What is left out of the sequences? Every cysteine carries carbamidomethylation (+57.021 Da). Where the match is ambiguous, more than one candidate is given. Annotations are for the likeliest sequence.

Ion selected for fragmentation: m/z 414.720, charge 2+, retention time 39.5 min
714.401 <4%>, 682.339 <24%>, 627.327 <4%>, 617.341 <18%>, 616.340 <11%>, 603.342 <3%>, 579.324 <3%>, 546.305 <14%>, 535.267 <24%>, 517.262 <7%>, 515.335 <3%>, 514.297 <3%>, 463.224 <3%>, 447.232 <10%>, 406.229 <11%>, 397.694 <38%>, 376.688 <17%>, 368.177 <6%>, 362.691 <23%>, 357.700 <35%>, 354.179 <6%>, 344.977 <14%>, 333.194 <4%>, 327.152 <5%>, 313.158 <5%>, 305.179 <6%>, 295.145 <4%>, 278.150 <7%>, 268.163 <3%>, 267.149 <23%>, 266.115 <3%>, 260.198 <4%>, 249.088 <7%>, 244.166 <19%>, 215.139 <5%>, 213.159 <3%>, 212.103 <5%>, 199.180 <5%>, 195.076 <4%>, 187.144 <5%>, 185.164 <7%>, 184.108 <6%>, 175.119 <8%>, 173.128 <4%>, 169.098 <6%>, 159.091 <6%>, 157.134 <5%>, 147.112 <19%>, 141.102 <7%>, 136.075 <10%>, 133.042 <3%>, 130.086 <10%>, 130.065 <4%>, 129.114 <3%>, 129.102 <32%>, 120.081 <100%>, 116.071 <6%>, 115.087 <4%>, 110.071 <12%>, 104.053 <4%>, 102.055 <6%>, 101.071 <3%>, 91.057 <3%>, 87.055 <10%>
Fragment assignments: 147.11 y1 +K, 333.19 y2 +W, 447.23 y3 +N, 546.31 y4 +V, 617.34 y5 +A, 714.40 y6 +P, 357.70 y6²⁺, 212.10 b2 +NP, 682.34 b6, 129.10 y1-H2O, 130.09 y1-NH3, 195.08 b2-NH3, 266.12 b3-NH3, 87.06 a1, 184.11 a2, 159.09 imm W
Rank 1: NPAVNWK (99%)
Modified residues: none
Formula: C38H57N11O10
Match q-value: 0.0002
Precursor neutral mass: 827.425 Da
Order taken from the database: none

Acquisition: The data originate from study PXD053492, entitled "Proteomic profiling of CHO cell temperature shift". This sample is of Cricetulus griseus origin. Recorded for this sample: strain: CHO-K1 (monoclonal antibody producing); material: cells; medium: SFM-II; treatment: 37 °C (no shift). The proteins were cleaved with trypsin. The instrument was Orbitrap Eclipse, and the fragmentation method was HCD.